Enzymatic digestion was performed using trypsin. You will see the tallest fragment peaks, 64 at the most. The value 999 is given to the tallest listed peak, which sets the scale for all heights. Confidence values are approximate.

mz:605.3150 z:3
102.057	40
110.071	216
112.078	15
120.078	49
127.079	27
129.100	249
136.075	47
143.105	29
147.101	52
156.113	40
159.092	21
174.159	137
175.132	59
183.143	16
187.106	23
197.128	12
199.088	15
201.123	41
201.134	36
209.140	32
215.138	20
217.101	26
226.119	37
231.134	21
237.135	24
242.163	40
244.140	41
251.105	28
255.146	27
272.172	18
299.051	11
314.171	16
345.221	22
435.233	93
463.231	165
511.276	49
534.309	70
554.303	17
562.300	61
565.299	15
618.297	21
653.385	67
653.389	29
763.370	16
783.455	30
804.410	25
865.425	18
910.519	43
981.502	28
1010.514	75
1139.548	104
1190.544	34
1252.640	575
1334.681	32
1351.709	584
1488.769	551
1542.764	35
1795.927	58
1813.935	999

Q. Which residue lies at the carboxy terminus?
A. R (arginine).

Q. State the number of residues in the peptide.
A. It has 15 residues.

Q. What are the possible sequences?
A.
  [Gln->pyro-Glu]-QTIHVLEQNDRPQPR (prob. 0.99)

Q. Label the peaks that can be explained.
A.
272.172	y2 +PR
653.385	y5 +RPQ
1010.514	y8 +QND
1139.548	y9 +E
1252.640	y10 +L
1351.709	y11 +V
1488.769	y12 +H
463.231	b4
562.300	b5 +V
1542.764	b13
255.146	y2-NH3
865.425	y7-NH3
1334.681	y11-NH3
763.370	b13-NH3++
435.233	a4
1813.935	precursor
197.128	internal-TI-H2O
209.140	internal-HV-CO
215.138	internal-TI
226.119	internal-PQ
237.135	internal-HV
102.057	E immonium
110.071	H immonium

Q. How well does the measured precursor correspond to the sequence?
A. The calculated m/z comes out at 605.3150, for an error of 0.0 ppm.

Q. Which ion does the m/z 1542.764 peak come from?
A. m/z 1542.764 is due to b13, that is, the first 13 residues (QTIHVLEQNDRPQ), charge 1+.

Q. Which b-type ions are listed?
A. b4, b5 and b13.